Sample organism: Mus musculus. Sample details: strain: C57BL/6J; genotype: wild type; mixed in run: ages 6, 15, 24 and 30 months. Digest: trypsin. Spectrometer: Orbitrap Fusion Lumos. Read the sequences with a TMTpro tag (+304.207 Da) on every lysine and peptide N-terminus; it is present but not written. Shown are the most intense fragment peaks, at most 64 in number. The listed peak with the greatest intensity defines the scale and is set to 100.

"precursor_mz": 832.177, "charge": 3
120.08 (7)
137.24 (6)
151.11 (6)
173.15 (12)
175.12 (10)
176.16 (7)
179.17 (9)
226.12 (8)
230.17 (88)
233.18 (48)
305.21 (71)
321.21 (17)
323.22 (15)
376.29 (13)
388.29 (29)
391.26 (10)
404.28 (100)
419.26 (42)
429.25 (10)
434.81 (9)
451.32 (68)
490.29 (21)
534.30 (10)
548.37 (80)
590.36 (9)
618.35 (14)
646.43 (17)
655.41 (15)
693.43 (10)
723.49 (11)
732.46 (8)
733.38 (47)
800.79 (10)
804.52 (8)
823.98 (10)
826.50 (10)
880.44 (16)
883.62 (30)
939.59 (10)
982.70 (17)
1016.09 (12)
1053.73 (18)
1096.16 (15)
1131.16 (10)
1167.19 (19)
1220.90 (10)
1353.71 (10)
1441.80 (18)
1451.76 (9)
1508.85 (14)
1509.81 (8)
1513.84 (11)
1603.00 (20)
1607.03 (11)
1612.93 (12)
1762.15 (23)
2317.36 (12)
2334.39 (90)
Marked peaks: 120.08 = immonium F, 305.21 = whole tag, 391.26 = a1, 419.26 = b1, 451.32 = y1, 490.29 = b2, 590.36 = a3, 618.35 = b3, 732.46 = int(KEAV), 733.38 = b4, 826.50 = precursor-NH3 3+, 880.44 = b5, 883.62 = y2, 1053.73 = y4, 1441.80 = b7, 1762.15 = y7
Best match: NAQDFKEAVKK (confidence 0.99)
Theoretical neutral mass: 2493.5061 Da; Share of listed intensity explained: 33%; Backbone bonds with an ion: 8 of 10; Organism: Mus musculus; Neutral mass: 2493.509 Da